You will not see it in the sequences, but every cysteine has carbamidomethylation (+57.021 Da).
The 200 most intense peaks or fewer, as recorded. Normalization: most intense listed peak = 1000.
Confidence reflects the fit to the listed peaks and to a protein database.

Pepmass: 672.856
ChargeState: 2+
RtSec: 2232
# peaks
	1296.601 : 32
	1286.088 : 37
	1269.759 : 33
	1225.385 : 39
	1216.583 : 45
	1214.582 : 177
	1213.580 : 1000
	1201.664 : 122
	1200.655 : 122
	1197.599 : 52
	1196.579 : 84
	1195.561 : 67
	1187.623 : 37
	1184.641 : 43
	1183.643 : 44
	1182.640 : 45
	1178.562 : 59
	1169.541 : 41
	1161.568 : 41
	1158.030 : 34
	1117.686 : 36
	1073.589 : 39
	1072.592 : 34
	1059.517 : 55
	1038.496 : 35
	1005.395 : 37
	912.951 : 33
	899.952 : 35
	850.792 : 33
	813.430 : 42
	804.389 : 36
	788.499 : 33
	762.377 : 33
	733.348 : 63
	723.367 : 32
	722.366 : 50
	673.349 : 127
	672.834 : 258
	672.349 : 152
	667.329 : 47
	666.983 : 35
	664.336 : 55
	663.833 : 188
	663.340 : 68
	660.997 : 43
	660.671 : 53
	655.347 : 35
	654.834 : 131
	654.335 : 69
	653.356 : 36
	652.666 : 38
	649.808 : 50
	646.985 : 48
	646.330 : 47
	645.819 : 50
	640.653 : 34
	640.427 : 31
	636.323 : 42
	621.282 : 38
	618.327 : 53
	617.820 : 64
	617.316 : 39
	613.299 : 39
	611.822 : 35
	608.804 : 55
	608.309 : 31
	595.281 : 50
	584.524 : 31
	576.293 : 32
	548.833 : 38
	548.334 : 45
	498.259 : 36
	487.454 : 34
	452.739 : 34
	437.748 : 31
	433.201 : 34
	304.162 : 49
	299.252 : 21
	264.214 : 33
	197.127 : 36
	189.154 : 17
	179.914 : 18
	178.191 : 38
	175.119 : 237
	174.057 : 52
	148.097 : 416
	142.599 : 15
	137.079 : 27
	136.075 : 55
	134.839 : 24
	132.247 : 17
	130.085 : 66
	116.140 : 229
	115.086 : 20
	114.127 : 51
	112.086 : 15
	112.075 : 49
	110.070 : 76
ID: [Dimethyl:2H(4)]-VGPGPTASAAAEER
Confidence: fairly confident, 90%
Chemical formula: C56H89[2H]4N17O21
Monoisotopic mass: 1343.6983 Da
Bonds covered: 8 of 13
Precursor neutral mass: 1343.697 Da
Order not fixed by the main ion series: G4-T6, S8-A11
Matched peaks: 1213.580 y13 | 175.119 y1 | 1214.582 y13 isotope | 1195.561 y13-H2O | 733.348 y7 | 1059.517 y11 | 304.162 y2 | 804.389 y8 | 433.201 y3 | 189.154 b2 | 112.086 imm(R-NH3)

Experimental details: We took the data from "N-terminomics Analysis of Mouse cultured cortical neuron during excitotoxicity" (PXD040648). The sample under study is from Mus musculus. RIPA lysates, acetone precipitation, reduction/alkylation, light/heavy formaldehyde dimethylation, 1:1 mixing, trypsin digestion, polyglycerol-aldehyde negative selection of N-terminal peptides (TAILS), SDB-RPS desalting, fractionation, LC-MS/MS on LTQ-Orbitrap. Recorded for this sample: strain: C57BL/6; material: primary cortical neurons (embryonic, 7 days in vitro); medium: neurobasal medium with B27; extract: N-terminal peptide enrichment (TAILS); fraction: fraction 1. Digested with trypsin. Instrument: LTQ Orbitrap, HCD.